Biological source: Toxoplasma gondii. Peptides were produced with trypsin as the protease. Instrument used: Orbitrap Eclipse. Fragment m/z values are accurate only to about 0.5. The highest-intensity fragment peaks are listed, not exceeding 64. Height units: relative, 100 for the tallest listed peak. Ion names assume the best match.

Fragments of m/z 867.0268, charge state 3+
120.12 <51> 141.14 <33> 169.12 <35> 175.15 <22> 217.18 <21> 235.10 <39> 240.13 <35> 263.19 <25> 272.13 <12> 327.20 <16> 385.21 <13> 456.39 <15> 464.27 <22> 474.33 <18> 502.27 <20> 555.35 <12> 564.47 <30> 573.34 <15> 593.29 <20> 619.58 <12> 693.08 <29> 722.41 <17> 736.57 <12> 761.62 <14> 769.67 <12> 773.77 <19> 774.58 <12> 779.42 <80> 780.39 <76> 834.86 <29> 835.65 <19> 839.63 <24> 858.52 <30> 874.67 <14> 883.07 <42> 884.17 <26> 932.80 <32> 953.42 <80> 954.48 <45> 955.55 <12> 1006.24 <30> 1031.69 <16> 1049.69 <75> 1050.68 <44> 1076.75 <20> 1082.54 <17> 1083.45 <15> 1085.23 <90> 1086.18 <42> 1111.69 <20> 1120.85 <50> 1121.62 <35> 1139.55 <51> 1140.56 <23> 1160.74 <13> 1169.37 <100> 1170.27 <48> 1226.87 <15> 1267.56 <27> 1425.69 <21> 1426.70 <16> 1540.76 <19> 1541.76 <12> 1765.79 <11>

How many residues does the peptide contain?
The peptide has 25 residues.

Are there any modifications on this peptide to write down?
Yes. Mods: carbamidomethylation on C23.

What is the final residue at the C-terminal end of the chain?
R (arginine).

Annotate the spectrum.
- y1 +R, 175.15
- y3 +C[Carbamidomethyl]E, 464.27
- y4 +E, 593.29
- y5 +E, 722.41
- y6 +G, 779.42
- y8 +SS, 953.42
- y9 +E, 1082.54
- y10 +G, 1139.55
- y12 +GA, 1267.56
- y14 +GT, 1425.69
- y15 +D, 1540.76
- y16 2+ +H, 839.63
- y17 2+ +S, 883.07
- y18 2+ +V, 932.80
- y19 2+ +F, 1006.24
- y20 2+ +S, 1049.69
- y21 2+ +A, 1085.23
- y22 2+ +A, 1120.85
- y23 2+ +P, 1169.37
- y24 2+ +D, 1226.87
- b2 +FD, 263.19
- b5 +PAA, 502.27
- b7 +SF, 736.57
- y22-H2O 2+, 1111.69
- b18-H2O 2+, 858.52
- a2, 235.10
- a5, 474.33
- imm(F), 120.12
- y8 M+1, 954.48
- y10 M+1, 1140.56
- y14 M+1, 1426.70
- y15 M+1, 1541.76

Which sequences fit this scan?
FDPAASFVSHDGTGAGESSGEEC[Carbamidomethyl]ER
Probability: 99%
Runners-up: n/a

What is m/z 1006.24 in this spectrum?
For m/z 1006.24, the assignment is y19 2+: the last 19 residues (FVSHDGTGAGESSGEECER), charge 2+.

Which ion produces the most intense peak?
The peak at m/z 1169.37 is assigned to y23 2+, which represents the last 23 residues (PAASFVSHDGTGAGESSGEECER), charge 2+.

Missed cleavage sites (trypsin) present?
Missed sites: 0.

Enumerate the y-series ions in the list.
y1, y3, y4, y5, y6, y8, y9, y10, y12, y14, y15, y16, y17, y18, y19, y20, y21, y22, y23 and y24.